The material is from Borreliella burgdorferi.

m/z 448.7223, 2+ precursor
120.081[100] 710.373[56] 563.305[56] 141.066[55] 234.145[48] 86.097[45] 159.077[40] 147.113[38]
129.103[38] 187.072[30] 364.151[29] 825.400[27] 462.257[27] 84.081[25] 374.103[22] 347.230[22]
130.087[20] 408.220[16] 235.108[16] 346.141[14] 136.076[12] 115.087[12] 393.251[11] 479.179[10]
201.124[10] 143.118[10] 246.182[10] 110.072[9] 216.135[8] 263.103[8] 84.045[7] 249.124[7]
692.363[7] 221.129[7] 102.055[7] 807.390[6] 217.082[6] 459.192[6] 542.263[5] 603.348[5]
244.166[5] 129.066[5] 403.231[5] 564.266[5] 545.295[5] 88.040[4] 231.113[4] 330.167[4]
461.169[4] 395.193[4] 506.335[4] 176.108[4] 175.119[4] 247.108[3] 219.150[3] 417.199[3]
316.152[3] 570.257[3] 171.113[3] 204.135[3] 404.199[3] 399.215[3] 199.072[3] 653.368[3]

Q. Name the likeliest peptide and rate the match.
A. N[Deamidated]FTEGLSK
Confidence in the match: 99%
Alternative assignments: none

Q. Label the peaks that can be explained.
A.
- 120.081: imm(F)
- 234.145: y2
- 86.097: imm(L/I)
- 147.113: y1
- 129.103: y1-H2O
- 364.151: b3
- 84.081: imm(K-NH3)
- 347.230: y3
- 130.087: y1-NH3
- 235.108: a2
- 346.141: b3-H2O
- 216.135: y2-H2O
- 263.103: b2
- 84.045: imm(E-H2O)
- 102.055: imm(E)
- 88.040: a1

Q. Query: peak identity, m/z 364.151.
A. The annotation at m/z 364.151 is b3, which stands for the first 3 residues (NFT), charge 1+.

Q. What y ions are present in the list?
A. y1, y2 and y3.